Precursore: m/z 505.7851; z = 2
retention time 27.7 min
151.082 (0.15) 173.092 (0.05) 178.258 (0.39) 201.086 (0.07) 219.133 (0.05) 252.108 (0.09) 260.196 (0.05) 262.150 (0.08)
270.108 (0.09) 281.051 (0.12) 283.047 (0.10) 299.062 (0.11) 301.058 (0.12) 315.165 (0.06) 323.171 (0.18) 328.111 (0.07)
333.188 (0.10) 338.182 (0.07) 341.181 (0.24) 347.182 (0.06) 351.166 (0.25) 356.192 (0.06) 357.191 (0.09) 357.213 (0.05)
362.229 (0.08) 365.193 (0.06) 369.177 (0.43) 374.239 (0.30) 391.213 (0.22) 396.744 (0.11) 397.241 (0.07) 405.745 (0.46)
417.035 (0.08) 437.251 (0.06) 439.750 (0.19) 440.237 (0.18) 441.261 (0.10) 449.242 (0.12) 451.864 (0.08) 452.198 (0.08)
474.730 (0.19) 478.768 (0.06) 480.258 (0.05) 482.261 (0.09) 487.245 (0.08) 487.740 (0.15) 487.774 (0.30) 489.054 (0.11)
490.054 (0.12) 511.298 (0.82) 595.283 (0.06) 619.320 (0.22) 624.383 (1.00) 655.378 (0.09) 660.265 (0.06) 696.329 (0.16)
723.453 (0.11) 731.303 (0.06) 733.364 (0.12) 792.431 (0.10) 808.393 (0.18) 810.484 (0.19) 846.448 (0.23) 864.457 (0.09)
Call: EASVLHNLK
Confidence: very high
Chemical formula: C44H75N13O14
Calculated monoisotopic mass: 1009.5556 Da
Matched intensity: 48%
Bonds covered: 8 of 8
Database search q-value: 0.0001
Observed mass: 1009.556 Da
Stretches of unproven order: none
Assignments: 624.38 -> y5; 511.30 -> y4; 405.75 -> y7++; 369.18 -> b4-H2O; 374.24 -> y3; 846.45 -> b8-H2O; 619.32 -> b6-H2O; 810.48 -> y7; 733.36 -> b7-H2O; 723.45 -> y6; 441.26 -> y8++; 482.26 -> b5-H2O; 252.11 -> internal HN; 864.46 -> b8; 270.11 -> b3-H2O; 362.23 -> y6++; 201.09 -> b2; 437.25 -> internal SVLH; 365.19 -> internal LHN; 260.20 -> y2; 173.09 -> a2; 357.21 -> y3-NH3

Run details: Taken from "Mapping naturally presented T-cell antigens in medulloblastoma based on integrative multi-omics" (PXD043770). Sample from Homo sapiens. Conditions of this sample: material: brain tumor tissue; clinical group: medulloblastoma; extract: HLA class I immunoprecipitation (W6/32). Sample preparation did not include digestion with a protease. Instrument = Orbitrap Fusion Lumos; fragmentation = CID.